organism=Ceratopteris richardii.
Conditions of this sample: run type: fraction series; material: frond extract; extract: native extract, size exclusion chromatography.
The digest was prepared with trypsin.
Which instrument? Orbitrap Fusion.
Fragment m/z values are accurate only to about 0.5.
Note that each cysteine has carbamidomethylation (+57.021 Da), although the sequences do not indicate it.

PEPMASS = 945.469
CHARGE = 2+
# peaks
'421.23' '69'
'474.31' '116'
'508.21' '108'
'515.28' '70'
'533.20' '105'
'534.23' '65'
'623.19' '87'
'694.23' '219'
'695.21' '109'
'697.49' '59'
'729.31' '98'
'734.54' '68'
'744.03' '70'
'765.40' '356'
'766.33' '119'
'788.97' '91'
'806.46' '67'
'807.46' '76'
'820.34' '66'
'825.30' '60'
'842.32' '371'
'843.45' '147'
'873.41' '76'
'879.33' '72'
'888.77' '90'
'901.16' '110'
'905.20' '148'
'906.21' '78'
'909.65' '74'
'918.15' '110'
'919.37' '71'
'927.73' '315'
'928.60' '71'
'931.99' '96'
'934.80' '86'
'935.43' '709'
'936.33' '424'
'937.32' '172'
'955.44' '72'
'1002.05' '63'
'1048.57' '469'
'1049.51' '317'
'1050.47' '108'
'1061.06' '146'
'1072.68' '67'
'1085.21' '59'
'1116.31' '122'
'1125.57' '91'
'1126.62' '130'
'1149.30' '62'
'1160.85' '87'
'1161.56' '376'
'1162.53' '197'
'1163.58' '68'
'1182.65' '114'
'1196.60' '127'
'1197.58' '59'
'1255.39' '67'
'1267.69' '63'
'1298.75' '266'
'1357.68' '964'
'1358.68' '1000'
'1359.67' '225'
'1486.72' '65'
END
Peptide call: SSTEQPVIIGLAADSGCGK
Conf.: 99%
PTMs: only the fixed ones
Molecular formula: C78H132N22O30S
Monoisotopic mass: 1888.9200 Da
Intensity explained: 60%
From protein: Phosphoribulokinase (KP509_37G044300, A0A8T2Q8H4)
Residues: 62-80
Peak assignments: y4+ (421.23), y5+ (508.21), y6+ (623.19), y7+ (694.23), y8+ (765.40), y10+ (935.43), y11+ (1048.57), y12+ (1161.56), y14+ (1357.68), b5+ (533.20), b7+ (729.31), b8+ (842.32), b9+ (955.44), b11+ (1125.57), b12+ (1196.60), b13+ (1267.69), y15-H2O++ (734.54), b5-H2O+ (515.28), b8-NH3+ (825.30), y7+ isotope (695.21), y8+ isotope (766.33), b8+ isotope (843.45), y11+ isotope (1049.51), y12+ isotope (1162.53), b12+ isotope (1197.58), y14+ isotope (1358.68)